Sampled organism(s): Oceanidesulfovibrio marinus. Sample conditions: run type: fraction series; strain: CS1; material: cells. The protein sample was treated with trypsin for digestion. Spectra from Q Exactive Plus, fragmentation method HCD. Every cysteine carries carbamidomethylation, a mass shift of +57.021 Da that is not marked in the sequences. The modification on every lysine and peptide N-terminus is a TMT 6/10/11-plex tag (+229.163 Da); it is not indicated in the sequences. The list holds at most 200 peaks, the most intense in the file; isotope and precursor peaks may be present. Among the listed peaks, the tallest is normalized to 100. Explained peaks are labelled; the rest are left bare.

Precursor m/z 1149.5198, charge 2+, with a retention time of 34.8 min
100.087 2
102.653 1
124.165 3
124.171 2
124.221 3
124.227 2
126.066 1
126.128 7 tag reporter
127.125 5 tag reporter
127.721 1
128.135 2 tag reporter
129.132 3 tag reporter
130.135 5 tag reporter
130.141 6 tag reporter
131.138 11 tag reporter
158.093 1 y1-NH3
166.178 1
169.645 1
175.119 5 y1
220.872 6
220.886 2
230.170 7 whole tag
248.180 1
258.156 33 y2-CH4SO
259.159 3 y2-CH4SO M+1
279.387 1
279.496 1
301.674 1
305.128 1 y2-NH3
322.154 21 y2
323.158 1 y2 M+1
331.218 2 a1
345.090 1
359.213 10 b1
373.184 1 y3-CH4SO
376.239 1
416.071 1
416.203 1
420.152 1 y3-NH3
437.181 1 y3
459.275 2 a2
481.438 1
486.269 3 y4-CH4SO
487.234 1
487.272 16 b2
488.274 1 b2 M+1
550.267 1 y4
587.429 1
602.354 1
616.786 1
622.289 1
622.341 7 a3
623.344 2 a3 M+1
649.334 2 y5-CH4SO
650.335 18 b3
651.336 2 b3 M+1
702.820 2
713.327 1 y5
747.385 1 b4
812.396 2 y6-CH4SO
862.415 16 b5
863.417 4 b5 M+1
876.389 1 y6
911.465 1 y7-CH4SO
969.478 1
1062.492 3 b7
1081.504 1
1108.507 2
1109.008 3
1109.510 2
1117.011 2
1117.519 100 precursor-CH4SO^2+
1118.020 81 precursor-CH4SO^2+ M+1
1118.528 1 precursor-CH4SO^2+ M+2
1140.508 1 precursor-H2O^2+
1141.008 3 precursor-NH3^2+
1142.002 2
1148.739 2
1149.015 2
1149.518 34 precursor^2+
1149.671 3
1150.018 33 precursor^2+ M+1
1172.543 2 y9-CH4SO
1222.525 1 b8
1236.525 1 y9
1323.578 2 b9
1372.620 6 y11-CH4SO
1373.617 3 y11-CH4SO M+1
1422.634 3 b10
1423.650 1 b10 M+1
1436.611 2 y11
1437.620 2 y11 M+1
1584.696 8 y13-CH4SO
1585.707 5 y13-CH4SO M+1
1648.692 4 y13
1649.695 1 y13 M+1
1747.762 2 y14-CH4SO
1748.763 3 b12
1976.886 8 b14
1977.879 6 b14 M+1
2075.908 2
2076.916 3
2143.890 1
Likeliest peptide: EQYPDAECTVYYIDM[+15.9949]R - 0.99
Formula: C97[13C]4H149N22[15N]O34S2; Precursor error: +2.9 ppm; Explained intensity: 89%; Backbone bonds with an ion: 14 of 15; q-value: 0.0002; Protein's organism: Oceanidesulfovibrio marinus; Precursor neutral mass: 2297.025 Da